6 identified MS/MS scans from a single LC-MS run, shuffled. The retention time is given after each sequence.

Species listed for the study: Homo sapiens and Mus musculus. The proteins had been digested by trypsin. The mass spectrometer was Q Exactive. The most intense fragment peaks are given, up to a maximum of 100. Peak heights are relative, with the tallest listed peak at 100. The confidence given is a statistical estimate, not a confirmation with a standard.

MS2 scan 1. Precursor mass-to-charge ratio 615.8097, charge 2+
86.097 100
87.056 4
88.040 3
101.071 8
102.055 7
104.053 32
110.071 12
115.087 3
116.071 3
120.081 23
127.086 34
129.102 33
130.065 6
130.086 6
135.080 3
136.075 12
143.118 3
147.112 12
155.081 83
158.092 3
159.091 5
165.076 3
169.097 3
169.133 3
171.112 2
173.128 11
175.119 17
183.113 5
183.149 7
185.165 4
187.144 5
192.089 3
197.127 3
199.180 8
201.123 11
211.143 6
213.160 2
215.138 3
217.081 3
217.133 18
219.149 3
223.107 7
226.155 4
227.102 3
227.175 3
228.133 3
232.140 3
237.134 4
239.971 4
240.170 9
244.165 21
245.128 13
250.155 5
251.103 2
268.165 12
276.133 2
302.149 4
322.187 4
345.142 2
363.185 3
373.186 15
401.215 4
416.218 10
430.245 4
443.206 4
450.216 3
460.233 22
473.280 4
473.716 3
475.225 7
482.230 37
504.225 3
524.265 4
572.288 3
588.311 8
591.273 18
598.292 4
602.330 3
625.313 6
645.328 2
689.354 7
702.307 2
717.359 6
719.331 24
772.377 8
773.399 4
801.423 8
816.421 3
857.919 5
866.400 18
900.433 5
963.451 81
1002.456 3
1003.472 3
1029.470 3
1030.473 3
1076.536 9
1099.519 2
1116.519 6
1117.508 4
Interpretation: GPLPFQMPGMR
ID confidence: 99%
Fragment ions:
86.097 immonium L/I
101.071 immonium Q
104.053 immonium M
120.081 immonium F
127.086 a2
155.081 b2
158.092 y1-17
175.119 y1
183.149 internal PL-28
211.143 internal PL
217.133 internal PF-28
240.170 a3
245.128 internal PF
250.155 b3-18
268.165 b3
276.133 internal FQ
373.186 internal PFQ
443.206 y4-17
460.233 y4
473.716 y8-17^2
482.230 y8^2
504.225 internal PFQM
591.273 y5
702.307 y6-17
719.331 y6
866.400 y7
963.451 y8
1076.536 y9
RT: 119.7 min

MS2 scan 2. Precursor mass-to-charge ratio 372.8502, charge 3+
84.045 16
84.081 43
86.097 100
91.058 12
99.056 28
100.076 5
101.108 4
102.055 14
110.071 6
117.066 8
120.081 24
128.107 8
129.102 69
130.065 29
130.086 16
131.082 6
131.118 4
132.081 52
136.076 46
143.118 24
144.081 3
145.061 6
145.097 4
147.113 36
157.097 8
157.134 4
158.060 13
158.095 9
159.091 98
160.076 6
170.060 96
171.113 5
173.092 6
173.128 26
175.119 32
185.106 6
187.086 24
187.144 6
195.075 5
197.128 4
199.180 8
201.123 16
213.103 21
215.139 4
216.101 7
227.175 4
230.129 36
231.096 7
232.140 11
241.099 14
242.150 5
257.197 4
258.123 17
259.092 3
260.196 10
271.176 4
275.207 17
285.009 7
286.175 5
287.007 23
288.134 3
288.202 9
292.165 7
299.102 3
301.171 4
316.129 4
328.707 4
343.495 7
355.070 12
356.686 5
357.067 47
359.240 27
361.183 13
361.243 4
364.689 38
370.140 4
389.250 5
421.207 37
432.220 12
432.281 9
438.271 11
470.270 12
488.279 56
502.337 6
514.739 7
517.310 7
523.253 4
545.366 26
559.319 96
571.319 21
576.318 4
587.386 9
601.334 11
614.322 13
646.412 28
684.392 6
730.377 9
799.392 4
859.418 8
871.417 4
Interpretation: AWEEYYKK
ID confidence: 99%
Fragment ions:
84.045 immonium E-18
84.081 immonium K-17
101.108 immonium K
102.055 immonium E
129.102 y1-18
130.086 y1-17
136.076 immonium Y
147.113 y1
159.091 immonium W
230.129 a2
257.197 y2-18
258.123 b2
275.207 y2
301.171 y4^2
356.686 y5-18^2
421.207 y6-18^2
438.271 y3
514.739 y7-17^2
523.253 y7^2
601.334 y4
730.377 y5
859.418 y6
RT: 57.6 min

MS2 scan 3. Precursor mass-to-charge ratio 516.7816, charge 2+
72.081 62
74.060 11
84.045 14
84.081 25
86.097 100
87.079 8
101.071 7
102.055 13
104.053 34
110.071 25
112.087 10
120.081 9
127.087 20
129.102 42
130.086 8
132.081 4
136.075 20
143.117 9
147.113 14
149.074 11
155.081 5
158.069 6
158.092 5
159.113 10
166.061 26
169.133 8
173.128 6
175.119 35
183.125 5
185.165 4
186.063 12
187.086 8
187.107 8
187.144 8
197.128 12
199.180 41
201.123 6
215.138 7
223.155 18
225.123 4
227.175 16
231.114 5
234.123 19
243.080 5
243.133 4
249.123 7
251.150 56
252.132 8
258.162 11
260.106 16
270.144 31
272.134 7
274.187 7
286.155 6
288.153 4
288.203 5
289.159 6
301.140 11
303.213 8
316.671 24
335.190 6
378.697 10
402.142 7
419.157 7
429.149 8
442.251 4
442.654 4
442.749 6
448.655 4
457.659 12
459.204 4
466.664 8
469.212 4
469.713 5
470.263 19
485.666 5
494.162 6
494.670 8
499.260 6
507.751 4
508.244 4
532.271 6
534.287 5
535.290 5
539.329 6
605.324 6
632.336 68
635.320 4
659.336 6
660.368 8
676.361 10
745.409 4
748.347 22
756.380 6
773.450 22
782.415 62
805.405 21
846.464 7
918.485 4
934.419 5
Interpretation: MQLEVEKR
ID confidence: 90%
Fragment ions:
72.081 immonium V
84.045 immonium E-18
84.081 immonium K-17
86.097 immonium L/I
101.071 immonium Q
102.055 immonium E
104.053 immonium M
112.087 immonium R-17
158.092 y1-17
175.119 y1
243.080 b2-17
260.106 b2
303.213 y2
442.251 y7-18^2
442.749 y7-17^2
470.263 internal QLEV
660.368 y5
773.450 y6
Likely co-fragmented peptide: LLEAAAQSTK/2 at m/z 516.29, with y1 147.113, b2 227.175, y3 335.190, y5 534.287, y6 605.324, y7 676.361, y8 805.405, y9 918.485
RT: 41.3 min

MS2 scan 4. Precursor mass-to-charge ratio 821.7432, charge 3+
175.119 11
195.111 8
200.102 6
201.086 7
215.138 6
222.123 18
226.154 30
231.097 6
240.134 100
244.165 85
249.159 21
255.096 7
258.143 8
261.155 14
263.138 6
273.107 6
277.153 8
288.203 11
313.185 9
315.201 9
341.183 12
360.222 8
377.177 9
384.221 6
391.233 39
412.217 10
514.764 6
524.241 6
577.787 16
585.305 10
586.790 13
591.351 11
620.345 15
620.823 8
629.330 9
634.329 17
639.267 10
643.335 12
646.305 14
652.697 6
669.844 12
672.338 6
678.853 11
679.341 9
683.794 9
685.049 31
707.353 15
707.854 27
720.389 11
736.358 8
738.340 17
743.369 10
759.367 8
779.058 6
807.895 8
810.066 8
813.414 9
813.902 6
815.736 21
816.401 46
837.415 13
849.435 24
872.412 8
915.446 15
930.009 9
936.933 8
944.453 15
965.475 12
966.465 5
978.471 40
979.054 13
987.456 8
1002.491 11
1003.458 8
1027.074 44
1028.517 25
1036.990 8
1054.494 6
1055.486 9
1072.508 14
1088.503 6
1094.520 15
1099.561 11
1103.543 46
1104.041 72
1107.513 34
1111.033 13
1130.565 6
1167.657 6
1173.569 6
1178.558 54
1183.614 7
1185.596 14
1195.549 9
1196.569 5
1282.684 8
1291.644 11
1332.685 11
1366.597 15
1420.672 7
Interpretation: EKPKSDKTEEIAEEEETVFPK
ID confidence: 99%
Fragment ions:
201.086 internal AE
226.154 y2-18
231.097 internal TE
240.134 b2-18
244.165 y2
258.143 b2
277.153 b5-17^2
313.185 internal PKS
391.233 y3
577.787 b10-18^2
586.790 b10^2
591.351 y5
634.329 b11-18^2
643.335 b11^2
669.844 b12-18^2
678.853 b12^2
720.389 y6
743.369 b13^2
807.895 b14^2
815.736 precursor-18^3
849.435 y7
872.412 b15^2
936.933 b16^2
978.471 y8
987.456 b17^2
1036.990 b18^2
1094.520 y19-18^2
1103.543 y19^2
1104.041 y19^2 iso1
1107.513 y9
1178.558 y10
1291.644 y11
1420.672 y12
RT: 79.5 min

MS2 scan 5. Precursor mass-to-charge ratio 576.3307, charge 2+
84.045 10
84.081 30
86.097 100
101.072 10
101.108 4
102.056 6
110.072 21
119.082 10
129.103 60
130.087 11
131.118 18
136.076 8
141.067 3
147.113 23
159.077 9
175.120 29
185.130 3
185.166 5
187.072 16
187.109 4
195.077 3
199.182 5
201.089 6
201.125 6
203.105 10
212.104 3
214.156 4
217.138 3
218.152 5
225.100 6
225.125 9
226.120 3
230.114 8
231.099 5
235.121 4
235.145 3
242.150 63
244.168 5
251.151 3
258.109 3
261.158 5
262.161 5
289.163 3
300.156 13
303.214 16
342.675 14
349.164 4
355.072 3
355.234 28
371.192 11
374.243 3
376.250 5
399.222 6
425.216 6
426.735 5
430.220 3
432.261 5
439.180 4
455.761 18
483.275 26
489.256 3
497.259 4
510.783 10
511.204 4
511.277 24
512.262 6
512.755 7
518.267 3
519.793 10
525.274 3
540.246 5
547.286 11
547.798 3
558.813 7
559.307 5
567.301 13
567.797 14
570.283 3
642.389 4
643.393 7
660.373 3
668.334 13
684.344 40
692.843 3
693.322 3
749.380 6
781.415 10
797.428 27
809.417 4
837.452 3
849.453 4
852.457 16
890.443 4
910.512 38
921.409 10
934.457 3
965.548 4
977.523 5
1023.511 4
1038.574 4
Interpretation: IQLIHDEKR
ID confidence: 99%
Fragment ions:
84.045 immonium E-18
84.081 immonium K-17
86.097 immonium L/I
101.072 immonium Q
101.108 immonium K
102.056 immonium E
110.072 immonium H
175.120 y1
214.156 a2
225.125 b2-17
242.150 b2
251.151 internal IH
303.214 y2
342.675 y5^2
355.234 b3
399.222 y6^2
432.261 y3
455.761 y7^2
510.783 y8-18^2
511.277 y8-17^2
519.793 y8^2
547.286 y4
684.344 y5
797.428 y6
849.453 b7
910.512 y7
1038.574 y8
RT: 35.2 min

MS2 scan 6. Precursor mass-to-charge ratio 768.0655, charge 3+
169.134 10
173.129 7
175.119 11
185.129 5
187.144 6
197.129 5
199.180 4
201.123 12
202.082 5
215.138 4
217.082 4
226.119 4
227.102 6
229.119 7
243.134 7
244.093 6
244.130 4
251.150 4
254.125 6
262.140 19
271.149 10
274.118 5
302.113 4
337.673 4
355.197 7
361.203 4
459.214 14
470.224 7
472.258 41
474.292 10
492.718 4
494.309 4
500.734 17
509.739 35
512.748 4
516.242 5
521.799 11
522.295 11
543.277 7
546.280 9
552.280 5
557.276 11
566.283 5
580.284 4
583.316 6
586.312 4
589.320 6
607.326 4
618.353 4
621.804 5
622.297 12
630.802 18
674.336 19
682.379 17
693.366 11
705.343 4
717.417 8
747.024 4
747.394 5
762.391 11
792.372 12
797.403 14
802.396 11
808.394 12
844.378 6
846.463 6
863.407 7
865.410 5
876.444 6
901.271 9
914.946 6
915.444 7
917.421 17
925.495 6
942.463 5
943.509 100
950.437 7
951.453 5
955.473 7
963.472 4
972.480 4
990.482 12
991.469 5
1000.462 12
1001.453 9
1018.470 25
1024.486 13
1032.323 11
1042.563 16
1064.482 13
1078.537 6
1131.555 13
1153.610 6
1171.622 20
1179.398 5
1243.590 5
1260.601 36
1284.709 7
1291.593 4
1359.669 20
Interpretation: NRFGAQQDTIEVPEKDLVDK
ID confidence: 90%
Fragment ions:
169.134 internal VP-28
187.144 internal TI-28
197.129 internal VP
215.138 internal TI
217.082 internal DT
227.102 internal PE
229.119 b4-18^2
243.134 internal IE
244.093 internal QD
244.130 y2-18
254.125 b2-17
262.140 y2
271.149 b2
337.673 b6^2
355.197 internal PEK
361.203 y3
459.214 b8^2
470.224 internal PEKD
472.258 y8^2
474.292 y4
500.734 b9-18^2
509.739 b9^2
521.799 y9^2
546.280 b5
557.276 b10-18^2
566.283 b10^2
586.312 y10^2
589.320 y5
621.804 b11-18^2
622.297 b11-17^2
630.802 b11^2
674.336 b6
682.379 internal PEKDLV
717.417 y6
762.391 precursor-17^3
802.396 b7
846.463 y7
914.946 b16^2
915.444 b16^2 iso1
917.421 b8
925.495 y8-18
943.509 y8
990.482 a9
1000.462 b9-18
1001.453 b9-17
1018.470 b9
1078.537 b19^2
1131.555 b10
1153.610 y10-18
1171.622 y10
1260.601 b11
1284.709 y11
1359.669 b12
RT: 83.6 min